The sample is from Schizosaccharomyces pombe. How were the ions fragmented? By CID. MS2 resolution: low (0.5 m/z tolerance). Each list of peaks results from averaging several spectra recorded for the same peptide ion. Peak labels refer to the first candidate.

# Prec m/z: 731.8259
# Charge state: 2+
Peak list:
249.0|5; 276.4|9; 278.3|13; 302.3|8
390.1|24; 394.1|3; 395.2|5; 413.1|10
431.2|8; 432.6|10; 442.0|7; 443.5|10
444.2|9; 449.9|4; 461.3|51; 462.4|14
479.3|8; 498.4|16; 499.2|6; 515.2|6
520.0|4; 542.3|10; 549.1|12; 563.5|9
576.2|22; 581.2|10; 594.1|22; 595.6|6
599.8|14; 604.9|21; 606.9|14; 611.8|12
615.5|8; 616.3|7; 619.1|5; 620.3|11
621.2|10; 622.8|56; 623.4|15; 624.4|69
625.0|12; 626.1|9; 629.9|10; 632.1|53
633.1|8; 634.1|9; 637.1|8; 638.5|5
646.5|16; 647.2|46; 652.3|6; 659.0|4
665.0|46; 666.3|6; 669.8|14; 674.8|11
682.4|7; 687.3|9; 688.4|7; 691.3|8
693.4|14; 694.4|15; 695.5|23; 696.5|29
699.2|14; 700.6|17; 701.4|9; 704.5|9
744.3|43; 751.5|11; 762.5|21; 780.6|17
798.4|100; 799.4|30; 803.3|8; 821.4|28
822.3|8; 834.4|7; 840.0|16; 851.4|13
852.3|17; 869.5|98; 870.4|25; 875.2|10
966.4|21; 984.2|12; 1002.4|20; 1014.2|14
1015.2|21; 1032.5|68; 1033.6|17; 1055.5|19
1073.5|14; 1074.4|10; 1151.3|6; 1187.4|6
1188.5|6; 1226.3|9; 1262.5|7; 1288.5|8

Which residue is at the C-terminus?
Residue: arginine (R).

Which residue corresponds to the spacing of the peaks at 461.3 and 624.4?
A residue mass of 163.1, that of tyrosine (Y), matches the observed gap of 163.1.

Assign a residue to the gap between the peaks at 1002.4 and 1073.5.
gap=71.1; residue=alanine (A); residue mass=71.0

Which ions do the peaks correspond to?
798.4 y7; 869.5 y8; 624.4 y5; 1032.5 y9; 632.1 y11 2+; 461.3 y4; 647.2 b6-H2O; 799.4 y7 isotope; 696.5 y12 2+; 821.4 b8-H2O; 870.4 y8 isotope; 390.1 y3; 594.1 b5; 576.2 b5-H2O; 1002.4 b9; 1055.5 b10-H2O; 1033.6 y9 isotope; 1073.5 b10; 462.4 y4 isotope; 693.4 y6-H2O; 851.4 y8-H2O; 1074.4 b10 isotope; 413.1 b4-H2O; 444.2 y4-NH3; 822.3 b8-H2O isotope; 302.3 b3; 431.2 b4; 1288.5 b12; 1262.5 y11; 1187.4 b11; 1188.5 b11 isotope

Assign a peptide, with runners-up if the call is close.
AETEYASSYANTR, 0.99

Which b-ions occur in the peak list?
b3, b4, b5, b9, b10, b11 and b12.

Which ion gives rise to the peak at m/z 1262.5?
You are looking at y11 at m/z 1262.5, which corresponds to the last 11 residues (TEYASSYANTR), charge 1+.

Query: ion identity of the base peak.
At m/z 798.4 the ion is y7, which denotes the last 7 residues (SSYANTR), charge 1+.